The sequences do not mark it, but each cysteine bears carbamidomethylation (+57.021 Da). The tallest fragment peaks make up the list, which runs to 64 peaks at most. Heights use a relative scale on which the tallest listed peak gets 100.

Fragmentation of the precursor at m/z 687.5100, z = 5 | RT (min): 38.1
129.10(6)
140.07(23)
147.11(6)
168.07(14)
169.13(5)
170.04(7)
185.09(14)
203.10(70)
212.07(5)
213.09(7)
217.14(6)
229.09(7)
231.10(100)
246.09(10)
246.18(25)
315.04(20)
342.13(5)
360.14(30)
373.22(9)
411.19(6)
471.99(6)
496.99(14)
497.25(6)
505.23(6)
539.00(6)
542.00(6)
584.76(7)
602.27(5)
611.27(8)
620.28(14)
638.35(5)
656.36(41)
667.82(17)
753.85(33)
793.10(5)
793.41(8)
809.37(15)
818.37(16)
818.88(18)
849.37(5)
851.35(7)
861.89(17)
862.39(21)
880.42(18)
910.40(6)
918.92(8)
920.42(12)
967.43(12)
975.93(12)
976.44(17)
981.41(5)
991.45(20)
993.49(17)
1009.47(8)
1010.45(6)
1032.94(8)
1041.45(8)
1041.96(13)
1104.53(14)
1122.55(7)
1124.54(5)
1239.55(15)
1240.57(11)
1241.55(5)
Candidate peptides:
* TEEPTVHSSEAAIMNNSQ[Deamidated]GDGEHFAHPPSEVK [strong]
Calculated mass: 3432.5164 Da | Precursor mass error: -0.8 ppm | Bonds covered: 15 of 31
Matched peaks:
129.10 y_1-H2O
147.11 y_1
185.09 internal PS
203.10 a_2
213.09 b_2-H2O
229.09 internal NN
231.10 b_2
246.09 internal MN
246.18 y_2
342.13 b_3-H2O
360.14 b_3
411.19 internal PPSE
584.76 b_11^2+
611.27 b_12-H2O^2+
620.28 b_12^2+
638.35 y_6-H2O
656.36 y_6
667.82 y_12^2+
753.85 y_14^2+
793.41 y_7
809.37 y_15-H2O^2+
818.37 y_15^2+
818.88 y_15^2+ isotope
861.89 y_16^2+
862.39 y_16^2+ isotope
910.40 y_17-NH3^2+
918.92 y_17^2+
967.43 y_18-NH3^2+
975.93 y_18^2+
976.44 y_18^2+ isotope
1032.94 y_19-NH3^2+
1041.45 y_19^2+
1041.96 y_19^2+ isotope
1239.55 b_12

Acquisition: The sample under study is from Homo sapiens. Proteolysis: trypsin. Fragmentation technique: HCD.